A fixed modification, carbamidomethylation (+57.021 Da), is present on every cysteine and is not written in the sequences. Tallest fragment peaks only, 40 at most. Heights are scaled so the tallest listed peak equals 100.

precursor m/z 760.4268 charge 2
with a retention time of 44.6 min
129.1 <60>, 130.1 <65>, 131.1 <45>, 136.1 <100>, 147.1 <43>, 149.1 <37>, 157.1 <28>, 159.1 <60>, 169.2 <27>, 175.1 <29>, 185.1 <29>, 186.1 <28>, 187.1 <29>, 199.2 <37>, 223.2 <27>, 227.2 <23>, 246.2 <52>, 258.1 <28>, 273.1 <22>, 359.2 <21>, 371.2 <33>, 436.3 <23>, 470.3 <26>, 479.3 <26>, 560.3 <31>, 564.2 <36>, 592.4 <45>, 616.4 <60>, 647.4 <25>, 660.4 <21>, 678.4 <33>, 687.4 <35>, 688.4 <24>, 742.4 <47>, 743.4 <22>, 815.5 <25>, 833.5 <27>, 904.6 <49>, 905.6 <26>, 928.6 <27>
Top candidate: LLGNGHLQAPCIVK (0.99)
PTMs: only the fixed ones
Formula: C67H114N20O18S
Matched intensity: 39%
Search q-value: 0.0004
Source protein: Large ribosomal subunit protein uL15 (RPL27A, O15883)
Protein's organism: Trypanosoma brucei
Order not fixed by the main ion series: G3-H6, L7-Q8, P10-C11
Explained peaks:
ion	m/z
y5	616.4
y1-H2O	129.1
y2	246.2
b9	904.6
b6	592.4
y1	147.1
a2	199.2
y6	687.4
y8	928.6
b8	833.5
b9 isotope	905.6
y12^2	647.4
y7 or b8-H2O	815.5
b2	227.2
y3	359.2

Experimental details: This sample is of Trypanosoma brucei origin. Sample details: strain: procyclic form 29-13; material: mitochondrial extract; extract: streptavidin pulldown of biotinylated proteins; genotype: parental (no TurboID). The digesting enzyme was trypsin. How were the spectra acquired? On Orbitrap Fusion Lumos, using HCD. Fragments were measured at unit resolution, so match them within 0.5 m/z.